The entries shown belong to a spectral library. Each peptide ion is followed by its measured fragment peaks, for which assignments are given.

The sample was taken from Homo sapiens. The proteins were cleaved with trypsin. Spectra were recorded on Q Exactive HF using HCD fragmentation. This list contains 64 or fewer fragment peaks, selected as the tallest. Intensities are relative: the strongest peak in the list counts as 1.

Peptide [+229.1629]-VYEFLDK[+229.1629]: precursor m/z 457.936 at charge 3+
```
120.081, 1.000 (imm. F);
621.345, 0.858 (b3);
491.303, 0.669 (y2);
376.276, 0.569 (y1);
230.170, 0.539 (whole tag);
329.238, 0.423 (b1);
593.350, 0.258 (a3);
301.243, 0.198 (a1);
345.197, 0.131;
768.413, 0.130 (b4);
740.418, 0.124 (a4);
604.387, 0.104 (y3);
384.296, 0.079;
136.076, 0.079 (imm. Y);
230.176, 0.069;
464.307, 0.068 (a2);
430.287, 0.035;
173.150, 0.035;
580.340, 0.034;
722.408, 0.034;
233.165, 0.032;
620.340, 0.030;
483.365, 0.029;
176.160, 0.029;
473.292, 0.027 (y2-H2O);
186.153, 0.026;
290.674, 0.024;
214.119, 0.023;
188.160, 0.023;
248.181, 0.023;
273.212, 0.023;
175.119, 0.021;
163.087, 0.020;
229.167, 0.020;
375.272, 0.020;
497.380, 0.019;
110.072, 0.019;
191.082, 0.019;
490.299, 0.018;
201.123, 0.018 (int(LD-CO));
328.235, 0.017;
606.315, 0.016;
157.125, 0.016;
328.254, 0.015;
448.312, 0.015;
359.249, 0.015 (y1-NH3);
331.254, 0.015;
175.156, 0.015;
751.455, 0.015 (y4);
193.142, 0.014;
409.229, 0.014;
231.113, 0.013;
339.200, 0.013;
262.118, 0.012;
337.184, 0.012;
386.260, 0.012;
300.240, 0.012;
523.344, 0.012;
304.364, 0.012;
645.341, 0.012;
367.228, 0.011 (y4-H2O^2+);
229.118, 0.011 (int(LD));
229.173, 0.011;
235.543, 0.010
```
Estimated confidence: 95%

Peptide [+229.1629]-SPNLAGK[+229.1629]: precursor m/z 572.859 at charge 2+
```
230.170, 1.000 (whole tag);
376.276, 0.249 (y1);
230.177, 0.183;
317.202, 0.182 (b1);
828.514, 0.167 (y6);
248.181, 0.154;
433.297, 0.151 (y2);
504.334, 0.150 (y3);
329.238, 0.149;
441.267, 0.139;
289.207, 0.131 (a1);
255.145, 0.096;
442.323, 0.092;
110.072, 0.092;
188.160, 0.089;
987.582, 0.078;
248.187, 0.076;
413.271, 0.076;
301.243, 0.072;
212.103, 0.070;
176.160, 0.063;
617.418, 0.062 (y4);
545.316, 0.061;
613.387, 0.060 (a4);
173.150, 0.059;
528.299, 0.059 (b3);
986.584, 0.056;
272.172, 0.055;
235.111, 0.054;
641.381, 0.052 (b4);
208.357, 0.051;
219.179, 0.047;
273.212, 0.047;
175.119, 0.046;
544.314, 0.045;
175.156, 0.044;
712.419, 0.044 (b5);
325.187, 0.042 (int(PNL));
186.153, 0.037;
185.127, 0.035;
229.167, 0.034;
915.545, 0.033;
136.076, 0.032;
731.461, 0.031 (y5);
343.255, 0.030;
176.166, 0.030;
540.865, 0.028;
315.258, 0.028;
208.350, 0.028;
475.345, 0.026;
287.192, 0.026;
188.166, 0.025;
384.297, 0.023;
313.244, 0.022;
189.136, 0.022;
414.328, 0.021;
342.699, 0.021;
218.182, 0.021;
115.087, 0.021;
221.185, 0.020;
158.092, 0.020;
555.362, 0.020;
247.197, 0.020;
496.312, 0.020
```
Estimated confidence: 99%

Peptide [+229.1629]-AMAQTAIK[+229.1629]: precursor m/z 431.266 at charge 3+
```
376.276, 1.000 (y1);
503.285, 0.702 (b3);
489.360, 0.622 (y2);
230.170, 0.580 (whole tag);
301.207, 0.485 (b1);
631.344, 0.329 (b4);
520.312, 0.326;
110.072, 0.195;
475.290, 0.188 (a3);
230.176, 0.169;
560.397, 0.163 (y3);
714.381, 0.160 (b5-H2O);
404.253, 0.154 (a2);
273.212, 0.135 (a1);
167.082, 0.127;
120.081, 0.124;
704.397, 0.118 (a5);
136.076, 0.114;
185.127, 0.111 (int(AI));
248.181, 0.104;
344.249, 0.090;
603.349, 0.083 (a4);
661.445, 0.074 (y4);
384.297, 0.069;
732.391, 0.063 (b5);
357.694, 0.063;
157.134, 0.061 (int(AI-CO));
195.077, 0.059;
175.119, 0.058;
145.097, 0.057;
702.417, 0.051;
733.512, 0.051;
150.055, 0.051;
167.104, 0.050;
212.103, 0.045;
248.187, 0.045;
688.365, 0.044;
173.150, 0.044;
331.254, 0.043;
186.153, 0.042;
386.260, 0.041;
188.160, 0.039;
513.365, 0.039;
208.390, 0.037;
359.249, 0.036 (y1-NH3);
400.284, 0.035;
375.272, 0.032;
687.370, 0.031;
361.024, 0.030;
183.113, 0.030;
120.095, 0.030;
238.119, 0.029;
183.149, 0.029;
216.627, 0.029;
502.281, 0.028;
266.114, 0.027;
356.704, 0.026;
577.362, 0.026;
213.087, 0.026;
488.357, 0.026;
732.504, 0.025;
300.204, 0.025;
283.140, 0.024;
252.146, 0.024
```
Estimated confidence: 99%